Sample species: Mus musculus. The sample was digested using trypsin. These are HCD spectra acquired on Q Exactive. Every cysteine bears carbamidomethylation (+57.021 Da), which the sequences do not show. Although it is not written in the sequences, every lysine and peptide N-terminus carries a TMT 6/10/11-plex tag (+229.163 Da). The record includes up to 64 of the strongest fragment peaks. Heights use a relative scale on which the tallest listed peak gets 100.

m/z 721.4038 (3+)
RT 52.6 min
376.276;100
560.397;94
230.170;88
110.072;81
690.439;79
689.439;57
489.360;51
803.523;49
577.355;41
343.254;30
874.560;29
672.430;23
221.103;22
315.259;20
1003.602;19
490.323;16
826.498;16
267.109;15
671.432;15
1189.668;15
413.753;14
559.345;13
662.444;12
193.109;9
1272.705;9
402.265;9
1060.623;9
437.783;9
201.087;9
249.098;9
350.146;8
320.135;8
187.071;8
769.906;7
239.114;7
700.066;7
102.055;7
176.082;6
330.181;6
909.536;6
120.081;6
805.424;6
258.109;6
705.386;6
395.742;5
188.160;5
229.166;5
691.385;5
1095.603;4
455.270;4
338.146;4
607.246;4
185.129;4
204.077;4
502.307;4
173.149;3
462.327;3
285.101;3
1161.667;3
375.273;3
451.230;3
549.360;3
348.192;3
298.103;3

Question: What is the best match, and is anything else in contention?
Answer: {"IFSIIAEGEM[Oxidation]HEAIK": "high"}

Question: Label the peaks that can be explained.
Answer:
ion	m/z
y1	376.276
y2	489.360
y3	560.397
y4	689.439
y5	826.498
y5^2+	413.753
b1	343.254
b2	490.323
b3	577.355
b4	690.439
b5	803.523
b6	874.560
b7	1003.602
b8	1060.623
b9	1189.668
y4-H2O	671.432
y6-CH4SO	909.536
y8-CH4SO	1095.603
b3-H2O	559.345
b4-H2O	672.430
b10-CH4SO	1272.705
a1	315.259
a2	462.327
a3	549.360
a4	662.444
a9	1161.667
precursor-CH4SO^3+	700.066
internal IA	185.129
internal EG	187.071
internal AE	201.087
internal HE-CO	239.114
internal HE-H2O	249.098
internal AEG	258.109
internal HE	267.109
internal M[Oxidation]H	285.101
internal HEA-H2O	320.135
internal FSI-H2O	330.181
internal HEA	338.146
internal FSI	348.192
internal HEAI	451.230
imm E	102.055
imm H	110.072
imm F	120.081
cleaved tag	230.170

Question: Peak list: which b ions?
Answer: b1, b2, b3, b4, b5, b6, b7, b8 and b9.

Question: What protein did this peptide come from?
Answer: Importin-5 (Ipo5, Q8BKC5), residues 1038 to 1052.

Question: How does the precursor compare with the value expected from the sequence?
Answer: Compared with the calculated m/z (721.4026), the error amounts to +1.7 ppm.